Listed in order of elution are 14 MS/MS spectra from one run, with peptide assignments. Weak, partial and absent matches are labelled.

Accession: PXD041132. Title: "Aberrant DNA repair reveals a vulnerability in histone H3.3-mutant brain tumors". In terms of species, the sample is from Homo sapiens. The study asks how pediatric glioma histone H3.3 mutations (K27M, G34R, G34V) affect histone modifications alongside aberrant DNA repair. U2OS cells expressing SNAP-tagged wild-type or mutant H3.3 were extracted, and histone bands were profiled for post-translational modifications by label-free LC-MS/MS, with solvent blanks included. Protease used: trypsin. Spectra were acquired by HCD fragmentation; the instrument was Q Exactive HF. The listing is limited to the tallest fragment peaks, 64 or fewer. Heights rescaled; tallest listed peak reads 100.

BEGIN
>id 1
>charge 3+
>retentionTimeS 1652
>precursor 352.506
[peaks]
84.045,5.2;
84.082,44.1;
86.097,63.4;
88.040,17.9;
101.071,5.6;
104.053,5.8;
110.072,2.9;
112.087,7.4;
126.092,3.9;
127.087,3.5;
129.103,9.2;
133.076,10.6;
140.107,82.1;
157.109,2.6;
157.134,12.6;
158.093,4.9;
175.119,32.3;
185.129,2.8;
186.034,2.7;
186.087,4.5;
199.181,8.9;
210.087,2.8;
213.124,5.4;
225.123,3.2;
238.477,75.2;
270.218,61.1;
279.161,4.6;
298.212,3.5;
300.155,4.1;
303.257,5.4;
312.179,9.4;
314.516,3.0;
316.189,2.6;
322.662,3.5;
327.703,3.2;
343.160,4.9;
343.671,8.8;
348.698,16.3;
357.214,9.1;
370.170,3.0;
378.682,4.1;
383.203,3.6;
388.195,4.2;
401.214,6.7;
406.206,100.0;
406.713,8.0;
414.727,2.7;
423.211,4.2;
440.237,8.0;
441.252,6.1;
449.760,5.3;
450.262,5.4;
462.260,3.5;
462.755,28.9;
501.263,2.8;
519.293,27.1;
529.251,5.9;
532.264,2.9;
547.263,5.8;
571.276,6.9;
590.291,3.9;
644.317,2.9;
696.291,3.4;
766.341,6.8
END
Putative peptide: DK[+56.0262]ANMQHR, probability 40% or anything else, probability 60%
Matched peaks: 84.045 = immonium Q-NH3, 88.040 = a1+, 101.071 = immonium Q, 104.053 = immonium M, 110.072 = immonium H, 112.087 = immonium R-NH3, 157.109 = y1-H2O+, 158.093 = y1-NH3+, 175.119 = y1+, 300.155 = b2+, 312.179 = y2+, 343.160 = y5++, 370.170 = y6-NH3++, 378.682 = y6++, 423.211 = y3-NH3+, 440.237 = y3+, 571.276 = y4+

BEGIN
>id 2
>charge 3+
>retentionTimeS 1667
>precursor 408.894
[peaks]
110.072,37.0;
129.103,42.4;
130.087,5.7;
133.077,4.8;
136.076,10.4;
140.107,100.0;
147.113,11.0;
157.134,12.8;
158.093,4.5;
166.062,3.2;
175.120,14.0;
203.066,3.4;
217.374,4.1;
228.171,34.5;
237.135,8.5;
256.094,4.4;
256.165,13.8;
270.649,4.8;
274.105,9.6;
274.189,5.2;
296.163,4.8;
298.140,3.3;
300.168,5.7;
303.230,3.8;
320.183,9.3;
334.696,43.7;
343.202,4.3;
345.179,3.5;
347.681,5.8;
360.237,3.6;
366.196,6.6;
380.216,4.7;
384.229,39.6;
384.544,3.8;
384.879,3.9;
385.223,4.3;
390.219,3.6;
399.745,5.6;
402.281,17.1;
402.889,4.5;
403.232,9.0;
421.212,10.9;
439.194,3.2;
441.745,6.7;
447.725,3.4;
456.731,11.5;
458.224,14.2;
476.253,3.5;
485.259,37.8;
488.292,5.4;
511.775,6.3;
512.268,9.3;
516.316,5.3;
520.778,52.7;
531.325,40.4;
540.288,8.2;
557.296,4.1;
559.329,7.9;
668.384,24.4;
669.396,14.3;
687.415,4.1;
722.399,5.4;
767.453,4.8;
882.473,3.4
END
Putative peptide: K[+56.0262]ASDVHEVRK, probability 90%
PTMs: propionylation on K1; Matched intensity: 63%; Species: Homo sapiens; Stretches of unproven order: V8-R9
Matched peaks: 110.072 = immonium H, 129.103 = y1-H2O+, 130.087 = y1-NH3+, 147.113 = y1+, 157.134 = a1+, 203.066 = SD internal, 228.171 = a2+, 237.135 = VH internal, 256.094 = ASD-H2O internal, 256.165 = b2+, 274.105 = ASD internal, 334.696 = y5++, 343.202 = b3+, 347.681 = b6++, 384.229 = y6++, 402.281 = y3+, 402.889 = prec-H2O+++, 439.194 = SDVH internal, 441.745 = y7++, 458.224 = b4+, 476.253 = y8-H2O++, 485.259 = y8++, 511.775 = y9-H2O++, 512.268 = y9-NH3++, 520.778 = y9++, 531.325 = y4+, 557.296 = b5+, 668.384 = y5+, 767.453 = y6+, 882.473 = y7+

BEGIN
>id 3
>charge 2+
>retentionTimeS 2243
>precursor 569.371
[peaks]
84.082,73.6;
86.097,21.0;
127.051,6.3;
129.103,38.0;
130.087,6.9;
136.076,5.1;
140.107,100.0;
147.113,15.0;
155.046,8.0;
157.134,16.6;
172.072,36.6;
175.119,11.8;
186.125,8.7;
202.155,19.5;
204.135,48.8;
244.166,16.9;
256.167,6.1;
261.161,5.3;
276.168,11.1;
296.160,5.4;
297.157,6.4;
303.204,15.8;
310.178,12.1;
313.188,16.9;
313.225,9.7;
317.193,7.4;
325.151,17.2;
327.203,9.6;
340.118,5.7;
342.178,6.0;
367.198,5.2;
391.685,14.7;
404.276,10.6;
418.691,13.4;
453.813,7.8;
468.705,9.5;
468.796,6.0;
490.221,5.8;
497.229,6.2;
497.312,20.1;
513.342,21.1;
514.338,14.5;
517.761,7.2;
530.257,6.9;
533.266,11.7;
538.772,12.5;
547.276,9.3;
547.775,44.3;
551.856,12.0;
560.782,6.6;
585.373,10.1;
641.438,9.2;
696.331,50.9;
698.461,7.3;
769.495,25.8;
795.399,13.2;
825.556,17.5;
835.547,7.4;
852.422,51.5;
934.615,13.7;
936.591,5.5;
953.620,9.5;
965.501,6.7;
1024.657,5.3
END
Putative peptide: K[+56.0262]QK[+56.0262]KPLVGK, probability 90%
PTMs: propionylation on K1 and propionylation on K3; Matched intensity: 36%; Species: Homo sapiens; Stretches of unproven order: P5-L6
Matched peaks: 84.082 = immonium K-NH3, 86.097 = immonium L/I, 129.103 = y1-H2O+, 130.087 = y1-NH3+, 147.113 = y1+, 157.134 = a1+, 186.125 = y2-H2O+, 204.135 = y2+, 296.160 = b2-NH3+, 303.204 = y3+, 313.188 = b2+, 468.796 = y8-NH3++, 497.312 = b3+, 513.342 = y5+, 641.438 = y6+, 825.556 = y7+, 835.547 = b6+, 934.615 = b7+, 936.591 = y8-NH3+, 953.620 = y8+

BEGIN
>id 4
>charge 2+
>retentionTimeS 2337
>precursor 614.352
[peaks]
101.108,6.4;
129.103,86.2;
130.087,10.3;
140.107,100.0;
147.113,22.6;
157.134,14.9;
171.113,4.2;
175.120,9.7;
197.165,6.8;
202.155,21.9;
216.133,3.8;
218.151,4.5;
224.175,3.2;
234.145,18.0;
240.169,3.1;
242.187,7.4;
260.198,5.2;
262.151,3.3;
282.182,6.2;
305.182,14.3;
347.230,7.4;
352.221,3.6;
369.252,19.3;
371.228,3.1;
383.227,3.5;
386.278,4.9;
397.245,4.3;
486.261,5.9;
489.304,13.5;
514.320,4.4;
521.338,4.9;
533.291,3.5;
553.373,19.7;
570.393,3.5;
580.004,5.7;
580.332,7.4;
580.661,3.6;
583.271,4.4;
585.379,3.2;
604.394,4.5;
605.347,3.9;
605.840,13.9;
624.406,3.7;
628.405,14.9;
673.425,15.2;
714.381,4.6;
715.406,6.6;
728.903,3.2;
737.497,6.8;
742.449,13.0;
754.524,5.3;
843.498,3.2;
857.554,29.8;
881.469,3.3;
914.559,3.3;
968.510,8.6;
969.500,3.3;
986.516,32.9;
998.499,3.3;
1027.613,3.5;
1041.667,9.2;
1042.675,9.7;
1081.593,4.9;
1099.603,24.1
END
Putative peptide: KLEDNPK[+56.0262]SLK, probability 90%
PTMs: propionylation on K7; Matched intensity: 41%; Species: Homo sapiens; Stretches of unproven order: P6-K7
Matched peaks: 101.108 = a1+, 129.103 = y1-H2O+, 130.087 = y1-NH3+, 147.113 = y1+, 224.175 = b2-H2O+, 242.187 = b2+, 260.198 = y2+, 347.230 = y3+, 371.228 = b3+, 486.261 = b4+, 514.320 = y4-NH3+, 583.271 = b5-NH3+, 605.347 = prec-H2O++, 605.840 = prec-NH3++, 628.405 = y5+, 742.449 = y6+, 881.469 = b7+, 968.510 = b8+, 969.500 = y8-NH3+, 986.516 = y8+, 1081.593 = b9+, 1099.603 = y9+

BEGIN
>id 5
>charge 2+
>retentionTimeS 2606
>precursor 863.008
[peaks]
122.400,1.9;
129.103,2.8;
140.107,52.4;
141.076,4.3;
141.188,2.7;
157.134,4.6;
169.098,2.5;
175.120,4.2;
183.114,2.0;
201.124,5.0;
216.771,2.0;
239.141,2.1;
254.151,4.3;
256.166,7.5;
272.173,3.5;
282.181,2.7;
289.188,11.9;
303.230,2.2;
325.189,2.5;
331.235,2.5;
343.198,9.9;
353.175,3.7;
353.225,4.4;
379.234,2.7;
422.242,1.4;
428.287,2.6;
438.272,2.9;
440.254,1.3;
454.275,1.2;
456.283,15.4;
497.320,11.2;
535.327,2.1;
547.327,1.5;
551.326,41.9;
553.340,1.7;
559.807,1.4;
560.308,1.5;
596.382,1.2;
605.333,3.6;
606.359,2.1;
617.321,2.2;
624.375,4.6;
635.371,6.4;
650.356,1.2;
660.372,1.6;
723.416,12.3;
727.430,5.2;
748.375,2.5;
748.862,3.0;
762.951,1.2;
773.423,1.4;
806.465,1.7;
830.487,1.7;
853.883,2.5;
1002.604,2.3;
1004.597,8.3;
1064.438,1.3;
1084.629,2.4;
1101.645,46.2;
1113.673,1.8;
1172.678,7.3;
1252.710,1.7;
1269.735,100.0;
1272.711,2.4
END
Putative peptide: LSAK[+56.0262]PAPPK[+56.0262]PEPKPR, probability 90%
PTMs: propionylation on K4 and propionylation on K9; Matched intensity: 73%; Species: Homo sapiens; Stretches of unproven order: A3-K4, P10-E11, P12-K13
Matched peaks: 169.098 = PA internal, 175.120 = y1+, 183.114 = b2-H2O+, 201.124 = b2+, 254.151 = b3-H2O+, 256.166 = AK[+56.0262] internal, 272.173 = y2+, 282.181 = K[+56.0262]P internal, 325.189 = SAK[+56.0262]-H2O internal, 343.198 = SAK[+56.0262] internal, 379.234 = PPK[+56.0262] internal, 428.287 = a4+, 438.272 = b4-H2O+, 440.254 = SAK[+56.0262]P internal, 454.275 = y7++, 456.283 = b4+, 497.320 = y4+, 535.327 = b5-H2O+, 547.327 = PAPPK[+56.0262] internal, 551.326 = y9++, 553.340 = b5+, 596.382 = a6+, 605.333 = PPK[+56.0262]PE internal, 606.359 = b6-H2O+, 624.375 = b6+, 635.371 = y11++, 723.416 = y6+, 727.430 = b13++, 762.951 = y13++, 806.465 = y14++, 1002.604 = b9+, 1004.597 = y8+, 1101.645 = y9+, 1172.678 = y10+, 1252.710 = y11-NH3+, 1269.735 = y11+

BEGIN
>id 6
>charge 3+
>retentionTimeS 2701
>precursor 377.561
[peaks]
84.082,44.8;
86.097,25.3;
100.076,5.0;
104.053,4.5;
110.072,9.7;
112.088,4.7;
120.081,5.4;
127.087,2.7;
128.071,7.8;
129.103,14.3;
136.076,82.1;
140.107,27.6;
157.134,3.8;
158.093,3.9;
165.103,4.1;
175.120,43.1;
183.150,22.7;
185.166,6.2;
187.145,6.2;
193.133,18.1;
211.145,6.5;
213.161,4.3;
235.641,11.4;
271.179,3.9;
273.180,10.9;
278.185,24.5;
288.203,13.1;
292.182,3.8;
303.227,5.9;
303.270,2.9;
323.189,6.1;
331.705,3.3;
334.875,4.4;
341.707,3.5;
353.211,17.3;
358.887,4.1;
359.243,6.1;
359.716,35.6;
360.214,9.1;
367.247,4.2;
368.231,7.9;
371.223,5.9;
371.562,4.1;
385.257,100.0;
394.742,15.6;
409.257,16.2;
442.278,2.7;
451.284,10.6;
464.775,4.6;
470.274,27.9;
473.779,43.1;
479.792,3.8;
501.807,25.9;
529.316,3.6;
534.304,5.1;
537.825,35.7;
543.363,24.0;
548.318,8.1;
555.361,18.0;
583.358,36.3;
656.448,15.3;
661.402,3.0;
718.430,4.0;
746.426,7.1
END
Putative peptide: K[+56.0262]ERLYPLR, probability 75% or [+56.0262]-KERLYPLR, probability 15%
The site of the modification is ambiguous.
Species: Homo sapiens
Matched peaks (best match): 86.097 = immonium L/I, 112.088 = immonium R-NH3, 136.076 = immonium Y, 157.134 = a1+, 158.093 = y1-NH3+, 175.120 = y1+, 183.150 = PL-CO internal, 193.133 = y3++, 211.145 = PL internal, 235.641 = b3++, 271.179 = y2-NH3+, 288.203 = y2+, 292.182 = b4++, 367.247 = y3-H2O+, 368.231 = y3-NH3+, 371.562 = prec-H2O+++, 385.257 = y3+, 409.257 = y6++, 442.278 = a3+, 464.775 = y7-H2O++, 470.274 = b3+, 473.779 = y7++, 548.318 = y4+, 555.361 = a4+, 583.358 = b4+, 661.402 = y5+, 718.430 = a5+, 746.426 = b5+

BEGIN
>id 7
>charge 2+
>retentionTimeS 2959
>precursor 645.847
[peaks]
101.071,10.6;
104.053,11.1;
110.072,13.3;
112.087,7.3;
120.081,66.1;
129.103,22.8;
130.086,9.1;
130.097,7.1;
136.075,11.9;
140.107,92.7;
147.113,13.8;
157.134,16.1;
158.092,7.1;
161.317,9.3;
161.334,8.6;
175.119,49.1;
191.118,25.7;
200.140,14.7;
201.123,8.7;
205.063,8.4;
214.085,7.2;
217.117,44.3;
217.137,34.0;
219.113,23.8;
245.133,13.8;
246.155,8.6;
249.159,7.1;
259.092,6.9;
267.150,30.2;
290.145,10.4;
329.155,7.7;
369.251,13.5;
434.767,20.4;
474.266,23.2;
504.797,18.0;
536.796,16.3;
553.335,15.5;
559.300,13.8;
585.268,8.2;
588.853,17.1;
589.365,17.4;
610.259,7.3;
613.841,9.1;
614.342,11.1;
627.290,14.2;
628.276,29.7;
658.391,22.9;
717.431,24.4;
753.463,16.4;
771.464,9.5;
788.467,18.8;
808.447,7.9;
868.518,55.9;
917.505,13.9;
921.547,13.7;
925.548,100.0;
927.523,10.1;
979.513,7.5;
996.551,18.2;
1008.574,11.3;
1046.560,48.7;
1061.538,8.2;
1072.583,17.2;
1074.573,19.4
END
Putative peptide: AFM[+15.9949]GPLK[+56.0262]K[+56.0262]DR, probability 90%
PTMs: oxidation on M3, propionylation on K7 and propionylation on K8; Matched intensity: 40%; Species: Homo sapiens; Stretches of unproven order: A1-F2
Matched peaks: 104.053 = immonium M, 112.087 = immonium R-NH3, 120.081 = immonium F, 158.092 = y1-NH3+, 175.119 = y1+, 191.118 = a2+, 219.113 = b2+, 290.145 = y2+, 434.767 = y6++, 474.266 = y3+, 504.797 = y8-CH4SO++, 536.796 = y8++, 658.391 = y4+, 753.463 = y5-H2O+, 771.464 = y5+, 868.518 = y6+, 925.548 = y7+, 1072.583 = y8+

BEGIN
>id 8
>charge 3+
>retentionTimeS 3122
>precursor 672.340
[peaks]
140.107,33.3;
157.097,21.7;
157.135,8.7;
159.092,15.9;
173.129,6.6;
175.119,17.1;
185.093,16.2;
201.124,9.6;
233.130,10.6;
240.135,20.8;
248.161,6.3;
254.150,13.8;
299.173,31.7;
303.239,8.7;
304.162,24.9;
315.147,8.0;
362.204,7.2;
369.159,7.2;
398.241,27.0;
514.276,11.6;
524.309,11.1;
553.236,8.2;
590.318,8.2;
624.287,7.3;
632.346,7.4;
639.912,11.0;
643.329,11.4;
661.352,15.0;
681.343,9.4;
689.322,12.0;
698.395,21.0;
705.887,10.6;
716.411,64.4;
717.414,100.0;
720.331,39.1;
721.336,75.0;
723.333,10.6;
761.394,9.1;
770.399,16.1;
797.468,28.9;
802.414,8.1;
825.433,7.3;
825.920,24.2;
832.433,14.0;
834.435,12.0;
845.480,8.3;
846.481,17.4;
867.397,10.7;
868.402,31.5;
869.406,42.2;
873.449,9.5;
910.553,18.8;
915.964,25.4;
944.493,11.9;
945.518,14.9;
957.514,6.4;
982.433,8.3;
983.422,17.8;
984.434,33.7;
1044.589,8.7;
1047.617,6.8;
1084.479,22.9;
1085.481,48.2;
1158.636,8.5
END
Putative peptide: SPYQEFTDHLVK[+56.0262]THTR, probability 90%
PTMs: propionylation on K12; Matched intensity: 24%; Species: Homo sapiens; Stretches of unproven order: T7-D8, T13-T15
Matched peaks: 157.097 = a2+, 175.119 = y1+, 185.093 = b2+, 514.276 = y4+, 524.309 = y8++, 553.236 = b9++, 632.346 = y10++, 643.329 = y15+++, 698.395 = y5+, 705.887 = y11++, 761.394 = y12-H2O++, 770.399 = y12++, 797.468 = y6+, 825.433 = y13-H2O++, 825.920 = y13-NH3++, 834.435 = y13++, 910.553 = y7+, 915.964 = y14++, 1047.617 = y8+

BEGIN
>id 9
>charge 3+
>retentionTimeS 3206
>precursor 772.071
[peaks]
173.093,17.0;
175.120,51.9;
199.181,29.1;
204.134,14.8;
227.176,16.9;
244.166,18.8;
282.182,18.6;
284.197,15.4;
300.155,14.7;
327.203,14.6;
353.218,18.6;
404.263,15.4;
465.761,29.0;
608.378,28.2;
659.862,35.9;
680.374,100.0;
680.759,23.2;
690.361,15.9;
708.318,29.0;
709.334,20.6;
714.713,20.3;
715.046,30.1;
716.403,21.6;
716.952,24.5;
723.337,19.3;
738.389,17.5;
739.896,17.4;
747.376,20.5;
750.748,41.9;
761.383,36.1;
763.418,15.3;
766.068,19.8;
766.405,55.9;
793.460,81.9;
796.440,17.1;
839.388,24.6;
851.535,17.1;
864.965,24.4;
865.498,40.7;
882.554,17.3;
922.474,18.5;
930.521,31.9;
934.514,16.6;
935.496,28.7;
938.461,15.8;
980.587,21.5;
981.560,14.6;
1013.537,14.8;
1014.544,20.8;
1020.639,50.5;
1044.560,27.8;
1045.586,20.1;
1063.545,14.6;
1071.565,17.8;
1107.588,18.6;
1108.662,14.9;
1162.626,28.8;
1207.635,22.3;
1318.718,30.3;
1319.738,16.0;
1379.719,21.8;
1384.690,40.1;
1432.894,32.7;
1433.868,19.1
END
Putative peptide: TANK[+56.0262]DHLVTAYNHLFETKR, probability 90%
PTMs: propionylation on K4; Matched intensity: 50%; Species: Homo sapiens; Stretches of unproven order: T9-A10, F15-E16, T17-K18
Matched peaks: 173.093 = b2+, 175.120 = y1+, 300.155 = K[+56.0262]D internal, 404.263 = y3+, 465.761 = y7++, 680.374 = y5+, 690.361 = y11++, 714.713 = y17+++, 715.046 = y17+++ iso1, 723.337 = b6+, 738.389 = y18+++, 739.896 = y12++, 761.383 = b13++, 766.068 = prec-H2O+++, 766.405 = prec-NH3+++, 793.460 = y6+, 796.440 = y13++, 864.965 = y14++, 922.474 = y15++, 930.521 = y7+, 935.496 = b8+, 1014.544 = y16++, 1044.560 = y8+, 1071.565 = y17++, 1107.588 = b10+, 1207.635 = y9+, 1379.719 = y11+, 1384.690 = b12+

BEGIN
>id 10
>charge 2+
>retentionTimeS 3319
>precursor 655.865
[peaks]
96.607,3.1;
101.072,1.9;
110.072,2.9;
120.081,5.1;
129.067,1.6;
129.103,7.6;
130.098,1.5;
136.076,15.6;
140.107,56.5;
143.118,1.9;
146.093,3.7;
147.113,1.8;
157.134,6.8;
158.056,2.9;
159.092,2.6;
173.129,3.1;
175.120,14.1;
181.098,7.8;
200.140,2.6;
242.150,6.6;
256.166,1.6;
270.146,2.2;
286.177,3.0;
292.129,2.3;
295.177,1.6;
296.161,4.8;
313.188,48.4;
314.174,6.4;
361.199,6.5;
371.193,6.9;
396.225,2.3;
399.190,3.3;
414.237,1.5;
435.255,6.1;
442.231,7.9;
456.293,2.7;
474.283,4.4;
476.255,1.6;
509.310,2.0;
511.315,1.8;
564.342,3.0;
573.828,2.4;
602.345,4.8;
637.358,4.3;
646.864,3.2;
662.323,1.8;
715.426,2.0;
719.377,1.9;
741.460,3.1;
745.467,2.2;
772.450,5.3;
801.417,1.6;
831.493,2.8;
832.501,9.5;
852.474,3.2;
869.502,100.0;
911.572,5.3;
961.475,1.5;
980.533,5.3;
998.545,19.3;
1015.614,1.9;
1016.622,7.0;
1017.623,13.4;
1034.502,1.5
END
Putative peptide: AGK[+56.0262]EPGLQIWR, probability 90%
PTMs: propionylation on K3; Matched intensity: 58%; Stretches of unproven order: A1-G2
Matched peaks: 101.072 = a2+, 129.067 = b2+, 159.092 = immonium W, 175.120 = y1+, 242.150 = GK[+56.0262] internal, 270.146 = b5++, 286.177 = K[+56.0262]E-CO internal, 295.177 = b3-H2O+, 296.161 = b3-NH3+, 313.188 = b3+, 314.174 = K[+56.0262]E internal, 361.199 = y2+, 371.193 = GK[+56.0262]E internal, 396.225 = PGLQ internal, 414.237 = a4+, 435.255 = y7++, 442.231 = b4+, 474.283 = y3+, 509.310 = PGLQI internal, 602.345 = y4+, 646.864 = prec-H2O++, 715.426 = y5+, 772.450 = y6+, 852.474 = y7-NH3+, 869.502 = y7+, 980.533 = y8-H2O+, 998.545 = y8+

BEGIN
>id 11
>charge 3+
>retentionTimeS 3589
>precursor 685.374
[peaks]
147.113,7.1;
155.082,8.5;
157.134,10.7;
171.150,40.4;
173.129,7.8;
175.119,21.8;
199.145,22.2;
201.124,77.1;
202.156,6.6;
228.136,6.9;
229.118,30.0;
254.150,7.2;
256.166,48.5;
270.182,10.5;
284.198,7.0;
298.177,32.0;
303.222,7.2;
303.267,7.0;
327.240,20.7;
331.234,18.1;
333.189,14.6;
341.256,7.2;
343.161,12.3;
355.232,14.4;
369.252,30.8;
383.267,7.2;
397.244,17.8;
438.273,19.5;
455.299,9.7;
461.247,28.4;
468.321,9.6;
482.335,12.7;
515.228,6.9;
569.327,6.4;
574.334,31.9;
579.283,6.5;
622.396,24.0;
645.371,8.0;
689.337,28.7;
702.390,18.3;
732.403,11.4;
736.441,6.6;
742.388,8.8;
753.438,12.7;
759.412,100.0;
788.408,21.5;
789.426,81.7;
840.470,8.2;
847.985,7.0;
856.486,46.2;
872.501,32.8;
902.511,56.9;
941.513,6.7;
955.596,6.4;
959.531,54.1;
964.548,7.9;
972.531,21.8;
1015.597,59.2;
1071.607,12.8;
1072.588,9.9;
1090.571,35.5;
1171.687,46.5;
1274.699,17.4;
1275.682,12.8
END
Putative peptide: DLNPGVK[+56.0262]K[+56.0262]MSLGQLQSAR, probability 90%
PTMs: propionylation on K7 and propionylation on K8; Matched intensity: 45%; Species: Homo sapiens; Stretches of unproven order: D1-L2, P4-K7, S16-A17
Matched peaks: 175.119 = y1+, 201.124 = a2+, 229.118 = b2+, 254.150 = PGV internal, 333.189 = y3+, 343.161 = b3+, 438.273 = PGVK[+56.0262] internal, 461.247 = y4+, 468.321 = VK[+56.0262]K[+56.0262] internal, 574.334 = y5+, 579.283 = b6-NH3+, 622.396 = PGVK[+56.0262]K[+56.0262] internal, 702.390 = y6+, 742.388 = y7-NH3+, 753.438 = PGVK[+56.0262]K[+56.0262]M internal, 759.412 = y7+, 856.486 = y15++, 872.501 = y8+, 941.513 = y9-H2O+, 959.531 = y9+, 964.548 = b8+, 1090.571 = y10+, 1274.699 = y11+

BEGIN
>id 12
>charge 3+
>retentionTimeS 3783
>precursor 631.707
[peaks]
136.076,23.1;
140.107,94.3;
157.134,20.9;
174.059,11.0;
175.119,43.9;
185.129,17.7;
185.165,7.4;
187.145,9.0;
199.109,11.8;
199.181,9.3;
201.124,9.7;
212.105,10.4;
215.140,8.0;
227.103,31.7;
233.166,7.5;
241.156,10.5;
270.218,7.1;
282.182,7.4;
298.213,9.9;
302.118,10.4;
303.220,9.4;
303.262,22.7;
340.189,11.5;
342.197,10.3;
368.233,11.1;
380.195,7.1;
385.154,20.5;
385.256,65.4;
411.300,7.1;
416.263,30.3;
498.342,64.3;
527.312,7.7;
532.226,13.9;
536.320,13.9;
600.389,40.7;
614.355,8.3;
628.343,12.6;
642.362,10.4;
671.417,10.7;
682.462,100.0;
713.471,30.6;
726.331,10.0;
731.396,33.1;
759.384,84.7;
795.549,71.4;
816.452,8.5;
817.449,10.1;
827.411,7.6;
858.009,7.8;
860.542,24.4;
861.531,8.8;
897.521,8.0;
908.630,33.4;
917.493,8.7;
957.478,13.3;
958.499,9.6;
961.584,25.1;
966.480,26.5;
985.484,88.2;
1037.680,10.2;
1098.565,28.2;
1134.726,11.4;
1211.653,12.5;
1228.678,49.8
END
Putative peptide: VTVRDGMPELLK[+56.0262]LPLR, probability 90%
PTMs: propionylation on K12; Matched intensity: 51%; Species: Homo sapiens; Stretches of unproven order: V3-G6, P14-L15
Matched peaks: 175.119 = y1+, 199.109 = PE-CO internal, 201.124 = b2+, 227.103 = PE internal, 270.218 = LK[+56.0262]-CO internal, 282.182 = b3-H2O+, 298.213 = LK[+56.0262] internal, 340.189 = PEL internal, 368.233 = y3-NH3+, 380.195 = b7++, 385.256 = y3+, 411.300 = LLK[+56.0262] internal, 498.342 = y4+, 628.343 = b6+, 682.462 = y5+, 759.384 = b7+, 795.549 = y6+, 897.521 = y15++, 908.630 = y7+, 985.484 = b9+, 1037.680 = y8+, 1098.565 = b10+, 1134.726 = y9+, 1211.653 = b11+

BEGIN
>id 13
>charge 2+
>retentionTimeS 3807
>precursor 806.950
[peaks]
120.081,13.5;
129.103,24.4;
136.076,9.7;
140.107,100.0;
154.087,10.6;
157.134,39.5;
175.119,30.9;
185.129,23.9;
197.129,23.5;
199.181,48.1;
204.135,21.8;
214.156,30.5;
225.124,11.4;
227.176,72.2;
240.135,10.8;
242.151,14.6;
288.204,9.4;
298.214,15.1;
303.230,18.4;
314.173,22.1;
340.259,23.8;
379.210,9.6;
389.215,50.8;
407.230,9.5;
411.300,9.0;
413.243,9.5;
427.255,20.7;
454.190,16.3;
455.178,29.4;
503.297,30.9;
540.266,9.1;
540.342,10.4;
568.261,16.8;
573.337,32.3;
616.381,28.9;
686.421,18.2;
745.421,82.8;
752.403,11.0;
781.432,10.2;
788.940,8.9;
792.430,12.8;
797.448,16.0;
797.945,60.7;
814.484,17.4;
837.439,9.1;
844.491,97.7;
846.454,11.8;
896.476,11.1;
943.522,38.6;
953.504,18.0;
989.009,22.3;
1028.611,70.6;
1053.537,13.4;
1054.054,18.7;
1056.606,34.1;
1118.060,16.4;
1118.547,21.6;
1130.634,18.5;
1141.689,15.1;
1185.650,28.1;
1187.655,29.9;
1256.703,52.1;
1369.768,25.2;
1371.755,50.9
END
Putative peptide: QLDDLK[+56.0262]VELSQLR, probability 90%
PTMs: propionylation on K6; Matched intensity: 36%; Species: Homo sapiens; Stretches of unproven order: Q1-L2, S10-Q11
Matched peaks: 175.119 = y1+, 214.156 = a2+, 225.124 = b2-NH3+, 242.151 = b2+, 288.204 = y2+, 413.243 = DLK[+56.0262] internal, 454.190 = b4-H2O+, 455.178 = b4-NH3+, 503.297 = y4+, 568.261 = b5-NH3+, 616.381 = y5+, 745.421 = y6+, 797.945 = prec-H2O++, 844.491 = y7+, 1028.611 = y8+, 1141.689 = y9+, 1371.755 = y11+

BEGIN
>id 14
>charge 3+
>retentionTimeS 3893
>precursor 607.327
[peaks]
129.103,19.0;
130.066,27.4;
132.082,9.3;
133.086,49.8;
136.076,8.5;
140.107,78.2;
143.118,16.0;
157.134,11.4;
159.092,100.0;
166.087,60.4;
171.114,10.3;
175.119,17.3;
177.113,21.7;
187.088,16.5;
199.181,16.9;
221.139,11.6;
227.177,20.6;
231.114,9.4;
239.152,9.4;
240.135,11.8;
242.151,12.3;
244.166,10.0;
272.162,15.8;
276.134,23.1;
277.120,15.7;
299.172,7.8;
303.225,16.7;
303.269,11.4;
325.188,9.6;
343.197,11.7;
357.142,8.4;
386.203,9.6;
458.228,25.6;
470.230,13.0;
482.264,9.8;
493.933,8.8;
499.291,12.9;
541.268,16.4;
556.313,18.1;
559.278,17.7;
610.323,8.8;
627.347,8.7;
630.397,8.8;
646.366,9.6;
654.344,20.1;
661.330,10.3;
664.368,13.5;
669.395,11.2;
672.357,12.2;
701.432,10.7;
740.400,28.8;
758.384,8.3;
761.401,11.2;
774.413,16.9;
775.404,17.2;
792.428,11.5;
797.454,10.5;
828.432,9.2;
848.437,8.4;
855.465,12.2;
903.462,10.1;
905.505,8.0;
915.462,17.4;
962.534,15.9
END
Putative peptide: K[+56.0262]SADTLWGIQKELQF, probability 80% or [+56.0262]-KSADTLWGIQKELQF, probability 10%
The site of the modification is ambiguous.
Species: Homo sapiens
Matched peaks (best match): 157.134 = a1+, 159.092 = immonium W, 166.087 = y1+, 244.166 = a2+, 272.162 = b2+, 276.134 = y2-H2O+, 277.120 = y2-NH3+, 299.172 = GIQ internal, 325.188 = b3-H2O+, 343.197 = b3+, 386.203 = QKE internal, 458.228 = b4+, 499.291 = IQKE internal, 541.268 = b5-H2O+, 559.278 = b5+, 646.366 = y5-H2O+, 654.344 = b6-H2O+, 664.368 = y5+, 672.357 = b6+, 774.413 = y6-H2O+, 775.404 = y6-NH3+, 792.428 = y6+, 905.505 = y7+, 915.462 = b8+, 962.534 = y8+